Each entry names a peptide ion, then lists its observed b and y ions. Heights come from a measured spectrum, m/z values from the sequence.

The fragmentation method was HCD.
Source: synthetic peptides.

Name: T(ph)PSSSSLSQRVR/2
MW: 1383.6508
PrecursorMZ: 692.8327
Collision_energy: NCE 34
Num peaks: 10
175.1190 10 y1
274.1874 3 y2
466.7672 2 y8^2+
510.2833 4 y9^2+
553.7993 17 y10^2+
602.3256 100 y11^2+
645.3791 1 y5
845.4952 1 y7
932.5272 1 y8
1019.5592 2 y9

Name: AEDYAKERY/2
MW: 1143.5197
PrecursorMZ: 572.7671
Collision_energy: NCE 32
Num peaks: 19
182.0812 2 y1
201.0870 49 b2
298.1635 2 y4^2+
316.1139 62 b3
333.6821 7 y5^2+
338.1823 14 y2
415.2138 40 y6^2+
467.2249 29 y3
472.7273 82 y7^2+
479.1772 7 b4
482.2302 12 b8^2+
537.2485 42 y8^2+
550.2144 5 b5
595.3198 62 y4
666.3569 100 y5
807.3519 3 b7
829.4203 53 y6
944.4472 97 y7
1073.4899 6 y8

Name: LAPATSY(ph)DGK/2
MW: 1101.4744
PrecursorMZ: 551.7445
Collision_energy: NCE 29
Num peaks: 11
147.1128 6 y1
185.1284 5 b2
204.1343 5 y2
459.6839 100 y8^2+
495.2024 5 y9^2+
649.2229 5 y5
750.2706 19 y6
821.3077 10 y7
918.3605 15 y8
956.3761 4 b9
989.3976 1 y9